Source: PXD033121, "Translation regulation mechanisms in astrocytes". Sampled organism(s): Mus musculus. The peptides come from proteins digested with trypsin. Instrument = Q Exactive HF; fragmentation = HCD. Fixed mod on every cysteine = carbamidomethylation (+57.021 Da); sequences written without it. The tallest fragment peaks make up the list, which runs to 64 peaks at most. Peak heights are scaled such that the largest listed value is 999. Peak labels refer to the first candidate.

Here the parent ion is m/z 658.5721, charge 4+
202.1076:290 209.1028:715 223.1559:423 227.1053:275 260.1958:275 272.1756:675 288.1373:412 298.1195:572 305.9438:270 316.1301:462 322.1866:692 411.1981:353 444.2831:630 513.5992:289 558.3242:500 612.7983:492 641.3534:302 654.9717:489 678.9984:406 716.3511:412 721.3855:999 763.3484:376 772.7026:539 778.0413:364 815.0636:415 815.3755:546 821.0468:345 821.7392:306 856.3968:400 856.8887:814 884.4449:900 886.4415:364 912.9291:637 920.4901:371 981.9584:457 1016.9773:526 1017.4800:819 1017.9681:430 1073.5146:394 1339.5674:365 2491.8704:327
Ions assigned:
260.20 y2
444.28 y4
558.32 y5
721.39 y6
884.44 y7
763.35 y12^2
856.40 y13^2
912.93 y14^2
1016.98 y16^2
1073.51 y17^2
778.04 y18^3
821.05 y19^3
920.49 b8
612.80 y10-18^2
322.19 int LAH
1017.48 y16^2 iso1
Best hit: GLEWLAHIWWN(-nh3)DDKYYNPSLK
How sure: moderate